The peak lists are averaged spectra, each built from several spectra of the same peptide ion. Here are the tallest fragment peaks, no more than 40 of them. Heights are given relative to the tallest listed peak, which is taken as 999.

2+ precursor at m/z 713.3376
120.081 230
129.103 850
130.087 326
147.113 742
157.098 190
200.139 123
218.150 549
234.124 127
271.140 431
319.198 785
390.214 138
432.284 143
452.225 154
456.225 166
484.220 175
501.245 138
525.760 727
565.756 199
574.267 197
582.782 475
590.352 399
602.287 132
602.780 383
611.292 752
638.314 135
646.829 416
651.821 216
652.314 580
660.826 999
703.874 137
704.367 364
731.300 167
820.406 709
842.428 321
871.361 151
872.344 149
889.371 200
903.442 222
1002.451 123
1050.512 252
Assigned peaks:
120.08,immonium F
129.10,a2
130.09,y1-NH3
147.11,y1
157.10,b2
200.14,y2-H2O
218.15,y2
271.14,b3
319.20,y3
432.28,y4
590.35,y6
820.41,y8
Rank 1: VGNFM[Carbamidomethyl]DDSAITAK, 0.99
Modifications: carbamidomethylation on M5 | Explained intensity: 40% | Bonds covered: 8 of 12 | Protein: Osmotically-inducible protein Y (osmY, P0AFH8) | Species: Escherichia coli

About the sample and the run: The sample was sourced from Escherichia coli. These are HCD spectra.